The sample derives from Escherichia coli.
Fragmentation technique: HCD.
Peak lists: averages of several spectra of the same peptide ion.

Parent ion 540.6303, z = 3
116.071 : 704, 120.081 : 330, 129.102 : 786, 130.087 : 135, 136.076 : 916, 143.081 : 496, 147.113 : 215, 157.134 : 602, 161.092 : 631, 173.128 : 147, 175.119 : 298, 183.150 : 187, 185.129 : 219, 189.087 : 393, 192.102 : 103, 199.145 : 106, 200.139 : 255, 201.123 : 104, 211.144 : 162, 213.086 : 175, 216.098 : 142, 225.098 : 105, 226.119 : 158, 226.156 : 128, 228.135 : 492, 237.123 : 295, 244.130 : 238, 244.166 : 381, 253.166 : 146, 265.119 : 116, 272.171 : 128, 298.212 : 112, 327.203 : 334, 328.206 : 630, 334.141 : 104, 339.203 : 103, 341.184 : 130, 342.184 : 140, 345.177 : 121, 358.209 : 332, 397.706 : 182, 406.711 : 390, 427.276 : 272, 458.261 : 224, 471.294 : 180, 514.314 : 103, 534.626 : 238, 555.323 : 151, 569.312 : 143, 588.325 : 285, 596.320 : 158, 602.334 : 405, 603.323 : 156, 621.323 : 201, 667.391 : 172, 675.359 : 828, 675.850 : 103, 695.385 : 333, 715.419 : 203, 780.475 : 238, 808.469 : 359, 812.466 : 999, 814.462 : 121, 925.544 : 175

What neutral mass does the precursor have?
From (m/z − 1.00728) × 3 we get 1618.869 Da.

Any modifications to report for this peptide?
Modifications to report: none.

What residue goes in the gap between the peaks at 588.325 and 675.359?
It works out to 87.034, which fits serine (S) (residue mass 87.032).

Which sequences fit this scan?
LRPGDGVIHSWLNR, 99%

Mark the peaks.
  175.119 y1
  253.166 b2-NH3
  397.706 y6-H2O(2+)
  406.711 y6(2+)
  534.626 parent-H2O(3+)
  588.325 y4
  596.320 b6
  667.391 a7
  675.359 y5
  675.850 y12(2+)
  695.385 b7
  780.475 a8
  808.469 b8